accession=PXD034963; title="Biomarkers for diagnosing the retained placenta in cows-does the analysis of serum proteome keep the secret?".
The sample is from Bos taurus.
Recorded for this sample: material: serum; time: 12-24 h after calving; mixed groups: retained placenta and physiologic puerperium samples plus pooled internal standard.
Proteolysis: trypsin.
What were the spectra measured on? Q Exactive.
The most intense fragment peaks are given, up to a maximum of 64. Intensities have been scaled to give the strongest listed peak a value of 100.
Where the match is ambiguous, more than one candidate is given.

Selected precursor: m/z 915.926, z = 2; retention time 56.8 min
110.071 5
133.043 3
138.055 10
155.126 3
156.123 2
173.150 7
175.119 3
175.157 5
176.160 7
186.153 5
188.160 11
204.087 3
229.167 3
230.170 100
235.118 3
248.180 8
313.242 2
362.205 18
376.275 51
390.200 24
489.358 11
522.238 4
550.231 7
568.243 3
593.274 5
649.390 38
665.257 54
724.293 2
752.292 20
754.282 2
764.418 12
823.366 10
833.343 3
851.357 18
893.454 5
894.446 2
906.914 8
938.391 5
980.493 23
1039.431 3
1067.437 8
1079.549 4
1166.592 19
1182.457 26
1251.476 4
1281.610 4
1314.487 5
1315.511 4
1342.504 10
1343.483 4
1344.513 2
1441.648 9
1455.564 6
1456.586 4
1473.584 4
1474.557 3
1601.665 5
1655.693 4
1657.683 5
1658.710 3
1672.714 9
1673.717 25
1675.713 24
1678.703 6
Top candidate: [+229.1629]-C[+57.0215]C[+57.0215]DSVSEDC[+57.0215]IK[+229.1629] (secure, 99%)
Modified residues: a TMT 6/10/11-plex tag on the N-terminus, carbamidomethylation on C1, carbamidomethylation on C2, carbamidomethylation on C9 and a TMT 6/10/11-plex tag on K11 | Formula: C67[13C]8H125N17[15N]2O27S3 | Calculated monoisotopic mass: 1829.8364 Da | Residues the ladder does not order: none
Explained peaks: 133.043 imm. C(cam); 230.170 whole tag; 362.205 a1; 376.275 y1; 390.200 b1; 489.358 y2; 522.238 a2; 550.231 b2; 649.390 y3; 665.257 b3; 724.293 a4; 752.292 b4; 764.418 y4; 823.366 a5; 833.343 b5-H2O; 851.357 b5; 893.454 y5; 906.914 p-H2O++; 938.391 b6; 980.493 y6; 1039.431 a7; 1067.437 b7; 1079.549 y7; 1166.592 y8; 1182.457 b8; 1281.610 y9; 1314.487 a9; 1342.504 b9; 1441.648 y10; 1455.564 b10